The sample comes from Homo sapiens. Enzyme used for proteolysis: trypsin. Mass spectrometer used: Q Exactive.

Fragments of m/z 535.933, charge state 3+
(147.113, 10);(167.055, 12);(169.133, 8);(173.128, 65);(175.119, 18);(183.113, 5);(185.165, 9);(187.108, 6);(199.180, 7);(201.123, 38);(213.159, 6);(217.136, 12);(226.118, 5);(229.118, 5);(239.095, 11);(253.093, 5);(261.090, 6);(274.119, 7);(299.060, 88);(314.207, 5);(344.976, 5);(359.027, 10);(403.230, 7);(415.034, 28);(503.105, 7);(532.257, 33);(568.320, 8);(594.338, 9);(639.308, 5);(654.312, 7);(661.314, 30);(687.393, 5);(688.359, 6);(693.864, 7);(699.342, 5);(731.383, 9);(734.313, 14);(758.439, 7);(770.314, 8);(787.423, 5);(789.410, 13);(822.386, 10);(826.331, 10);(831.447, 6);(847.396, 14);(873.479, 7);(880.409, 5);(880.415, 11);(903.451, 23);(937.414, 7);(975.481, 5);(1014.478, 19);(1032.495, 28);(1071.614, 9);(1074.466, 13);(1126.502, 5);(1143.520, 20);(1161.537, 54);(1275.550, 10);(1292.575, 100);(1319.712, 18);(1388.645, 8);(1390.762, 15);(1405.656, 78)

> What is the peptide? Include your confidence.
SLIMEENKEEVER, 0.99

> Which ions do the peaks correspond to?
1292.575,y(10)
1405.656,y(11)
173.128,a(2)
1161.537,y(9)
201.123,b(2)
661.314,y(5)
1032.495,y(8)
903.451,y(7)
1143.520,y(9)-H2O
1014.478,y(8)-H2O
175.119,y(1)
789.410,y(6)
1275.550,y(10)-NH3
1388.645,y(11)-NH3
403.230,y(3)
261.090,internal ME
314.207,b(3)
229.118,internal EV
183.113,b(2)-H2O